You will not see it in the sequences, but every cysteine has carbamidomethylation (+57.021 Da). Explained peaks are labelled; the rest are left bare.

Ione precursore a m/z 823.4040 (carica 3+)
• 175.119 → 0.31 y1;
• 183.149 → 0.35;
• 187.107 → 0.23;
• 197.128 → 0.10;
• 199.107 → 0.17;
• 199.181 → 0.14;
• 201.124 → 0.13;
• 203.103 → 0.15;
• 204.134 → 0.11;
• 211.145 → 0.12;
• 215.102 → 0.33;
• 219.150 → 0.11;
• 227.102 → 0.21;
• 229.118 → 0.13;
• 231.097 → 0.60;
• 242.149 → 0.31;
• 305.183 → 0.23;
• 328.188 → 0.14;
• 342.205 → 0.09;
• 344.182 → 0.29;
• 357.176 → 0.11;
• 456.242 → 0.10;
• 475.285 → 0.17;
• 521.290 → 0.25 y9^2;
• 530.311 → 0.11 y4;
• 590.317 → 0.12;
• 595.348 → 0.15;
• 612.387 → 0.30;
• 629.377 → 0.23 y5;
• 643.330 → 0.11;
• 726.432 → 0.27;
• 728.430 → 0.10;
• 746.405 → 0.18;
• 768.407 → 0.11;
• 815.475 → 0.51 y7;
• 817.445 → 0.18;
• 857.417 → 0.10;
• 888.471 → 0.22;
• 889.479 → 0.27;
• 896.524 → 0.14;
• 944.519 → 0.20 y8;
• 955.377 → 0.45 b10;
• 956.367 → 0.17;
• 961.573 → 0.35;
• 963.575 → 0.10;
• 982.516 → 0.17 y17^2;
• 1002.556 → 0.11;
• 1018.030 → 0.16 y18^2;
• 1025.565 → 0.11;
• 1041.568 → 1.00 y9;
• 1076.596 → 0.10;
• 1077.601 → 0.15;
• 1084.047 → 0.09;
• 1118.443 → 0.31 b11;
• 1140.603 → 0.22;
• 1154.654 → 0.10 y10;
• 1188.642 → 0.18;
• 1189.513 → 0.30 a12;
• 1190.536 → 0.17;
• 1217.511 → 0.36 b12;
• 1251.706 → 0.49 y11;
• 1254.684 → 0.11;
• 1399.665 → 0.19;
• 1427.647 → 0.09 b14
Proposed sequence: SGGTMAAELDYVPLPESVVNQIR with a sodium ion in place of a proton (+21.982 Da) (unlocalised), 90%
Source protein: Phosphate-binding protein PstS (pstS, Q1LLB2); Residues: 305-327; Protein's organism: Cupriavidus metallidurans

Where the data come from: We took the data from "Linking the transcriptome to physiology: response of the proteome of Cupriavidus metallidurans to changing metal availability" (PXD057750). The sample was sourced from Cupriavidus metallidurans CH34. The sample: medium: Tris-buffered mineral salt medium with sodium gluconate. Digestion protease: trypsin. MS/MS on Orbitrap Exploris 480, fragmentation by HCD.